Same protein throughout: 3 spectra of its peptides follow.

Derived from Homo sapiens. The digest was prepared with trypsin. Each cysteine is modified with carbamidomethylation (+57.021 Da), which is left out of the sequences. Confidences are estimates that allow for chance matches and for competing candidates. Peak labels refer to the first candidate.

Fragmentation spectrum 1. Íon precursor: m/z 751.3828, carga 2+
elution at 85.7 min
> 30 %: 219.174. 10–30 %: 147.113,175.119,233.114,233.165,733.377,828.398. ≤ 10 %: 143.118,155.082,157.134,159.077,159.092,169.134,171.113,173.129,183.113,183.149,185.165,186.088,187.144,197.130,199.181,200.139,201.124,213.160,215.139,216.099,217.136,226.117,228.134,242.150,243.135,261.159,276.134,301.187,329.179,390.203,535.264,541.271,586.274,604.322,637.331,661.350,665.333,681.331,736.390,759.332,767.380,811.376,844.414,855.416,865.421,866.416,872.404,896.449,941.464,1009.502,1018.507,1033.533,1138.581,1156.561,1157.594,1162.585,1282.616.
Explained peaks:
233.114 → y2 +VD
261.159 → b2 +FL
390.203 → b3 +E
665.333 → b5 +FQ
828.398 → b6 +Y
941.464 → b7 +L
1156.561 → b10 +TGG
811.376 → b6-NH3
233.165 → a2
637.331 → a5
Candidates, best first:
1. FLEFQYLTGGLVD 99%

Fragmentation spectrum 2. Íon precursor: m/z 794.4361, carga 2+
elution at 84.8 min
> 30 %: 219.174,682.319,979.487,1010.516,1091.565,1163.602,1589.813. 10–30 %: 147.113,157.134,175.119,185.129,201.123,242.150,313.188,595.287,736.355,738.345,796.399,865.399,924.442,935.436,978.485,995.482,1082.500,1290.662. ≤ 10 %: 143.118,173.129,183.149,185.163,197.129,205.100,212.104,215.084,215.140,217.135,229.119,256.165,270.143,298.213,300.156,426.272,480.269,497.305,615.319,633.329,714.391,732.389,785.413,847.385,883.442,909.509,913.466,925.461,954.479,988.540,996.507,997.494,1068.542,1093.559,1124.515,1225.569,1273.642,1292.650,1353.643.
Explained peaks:
147.113 → y1 +K
736.355 → y6
865.399 → y7 +Q[Deamidated]
978.485 → y8 +L
1091.565 → y9 +I
1290.662 → y11 +QA
185.129 → b2 +AL
298.213 → b3 +L
426.272 → b4 +Q
497.305 → b5 +A
847.385 → y7-H2O
1273.642 → y11-NH3
157.134 → a2
313.188 → internal LQA
Candidates, best first:
1. ALLQAILQ[Deamidated]TEDMLK 99%

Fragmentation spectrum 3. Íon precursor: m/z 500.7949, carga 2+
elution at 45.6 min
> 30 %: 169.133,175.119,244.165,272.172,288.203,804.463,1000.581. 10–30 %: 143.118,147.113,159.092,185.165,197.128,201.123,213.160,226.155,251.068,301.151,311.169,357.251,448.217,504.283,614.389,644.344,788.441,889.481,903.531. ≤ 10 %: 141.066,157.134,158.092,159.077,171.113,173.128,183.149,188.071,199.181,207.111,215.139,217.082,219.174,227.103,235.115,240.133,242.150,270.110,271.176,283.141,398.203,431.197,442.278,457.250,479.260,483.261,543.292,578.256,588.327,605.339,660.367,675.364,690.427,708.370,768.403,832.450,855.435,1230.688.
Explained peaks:
147.113 → y1 +K
244.165 → y2 +P
357.251 → y3 +L
690.427 → y6 +SVF
804.463 → y7 +N
903.531 → y8 +V
197.128 → b2 +PV
311.169 → b3 +N
398.203 → b4 +S
644.344 → b6 +VF
226.155 → y2-H2O
479.260 → b5-H2O
169.133 → a2
1000.581 → precursor
283.141 → internal VNS-H2O
301.151 → internal VNS
448.217 → internal NSVF
Candidates, best first:
1. PVNSVFLPK 99%

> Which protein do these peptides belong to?
Desmoplakin (DSP, P15924).